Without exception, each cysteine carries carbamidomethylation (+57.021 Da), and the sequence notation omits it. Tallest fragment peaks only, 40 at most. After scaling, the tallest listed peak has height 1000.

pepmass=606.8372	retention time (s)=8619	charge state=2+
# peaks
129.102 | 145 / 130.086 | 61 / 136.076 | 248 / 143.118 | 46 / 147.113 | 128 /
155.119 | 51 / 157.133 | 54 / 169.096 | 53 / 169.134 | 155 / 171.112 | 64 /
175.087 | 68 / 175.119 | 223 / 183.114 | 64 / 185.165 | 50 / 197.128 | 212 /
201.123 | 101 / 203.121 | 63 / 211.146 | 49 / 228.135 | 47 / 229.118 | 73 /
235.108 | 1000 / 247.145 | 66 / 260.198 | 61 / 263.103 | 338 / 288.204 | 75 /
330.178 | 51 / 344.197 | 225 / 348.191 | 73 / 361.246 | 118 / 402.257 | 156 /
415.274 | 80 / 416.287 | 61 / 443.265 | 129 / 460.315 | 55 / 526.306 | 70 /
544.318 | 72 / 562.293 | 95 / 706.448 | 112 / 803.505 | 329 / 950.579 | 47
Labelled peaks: y1 147.113, y2 260.198, y3 361.246, y4 460.315, y6 706.448, y7 803.505, y7++ 402.257, y8 950.579, b2 263.103, y1-H2O 129.102, y1-NH3 130.086, a2 235.108, PV-CO internal 169.134, VT-H2O internal 183.114, PV internal 197.128, VT internal 201.123, VF internal 247.145, FPV internal 344.197, FVT internal 348.191, PVFV internal 443.265, PVFVT internal 544.318
Proposed peptide: DFFPVFVTLK 99%
Modifications: none; Formula: C62H89N11O14; Theoretical neutral mass: 1211.6590 Da; Intensity explained: 71%; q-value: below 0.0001; Protein match: Transcriptional regulator, HxlR-type (Rmet_3217, Q1LID7); Residues whose order the peaks leave open: D1-F2, V5-F6

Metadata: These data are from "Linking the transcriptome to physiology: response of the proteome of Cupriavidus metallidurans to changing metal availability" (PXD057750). Source organism: Cupriavidus metallidurans CH34. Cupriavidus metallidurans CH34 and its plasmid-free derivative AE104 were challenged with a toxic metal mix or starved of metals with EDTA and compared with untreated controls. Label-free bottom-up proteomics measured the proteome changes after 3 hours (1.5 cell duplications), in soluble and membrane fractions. Conditions of this sample: medium: Tris-buffered mineral salt medium with sodium gluconate. The peptides come from proteins digested with trypsin. Fragmentation: HCD; instrument: Orbitrap Exploris 480.